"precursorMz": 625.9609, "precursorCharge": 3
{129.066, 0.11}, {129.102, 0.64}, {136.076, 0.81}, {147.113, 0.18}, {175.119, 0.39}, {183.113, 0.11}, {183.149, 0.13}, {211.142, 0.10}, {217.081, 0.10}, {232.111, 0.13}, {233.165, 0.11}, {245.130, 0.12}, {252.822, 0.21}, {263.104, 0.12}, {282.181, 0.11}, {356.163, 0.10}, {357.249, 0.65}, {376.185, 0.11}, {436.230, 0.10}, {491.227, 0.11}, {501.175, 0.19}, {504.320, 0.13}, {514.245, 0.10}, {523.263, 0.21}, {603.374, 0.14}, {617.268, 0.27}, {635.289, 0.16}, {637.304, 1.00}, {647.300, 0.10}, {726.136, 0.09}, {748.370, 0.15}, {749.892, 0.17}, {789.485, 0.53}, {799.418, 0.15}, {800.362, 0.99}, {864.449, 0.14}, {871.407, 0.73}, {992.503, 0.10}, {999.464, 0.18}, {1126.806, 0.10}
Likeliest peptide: QMLFDLEQAYNSFNR - firm, 99%
Formula: C83H122N22O26S | Calculated monoisotopic mass: 1874.8621 Da | Mass error: -0.7 ppm | Bond coverage: 9 of 14 | Source protein: Vacuolar protein sorting-associated protein 28 homolog (NEMVEDRAFT_v1g95909, A7RWG8) | Residues: 188-202 | Protein's organism: Nematostella vectensis | Residues whose order the peaks leave open: Q1-D5, F13-N14
Marked peaks: 175.119 = y1; 436.230 = y3; 523.263 = y4; 637.304 = y5; 800.362 = y6; 871.407 = y7; 999.464 = y8; 635.289 = b5; 748.370 = b6; 491.227 = y8-H2O 2+; 356.163 = b3-NH3; 617.268 = b5-H2O; 232.111 = a2; 245.130 = int(ML); 263.104 = int(FD); 376.185 = int(LFD); 136.076 = imm Y

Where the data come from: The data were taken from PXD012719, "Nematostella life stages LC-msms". The sample material stems from Nematostella vectensis. Digested with trypsin. Data were collected on Q Exactive. Where isotope peaks gave a fragment's charge, it was converted to its singly charged m/z.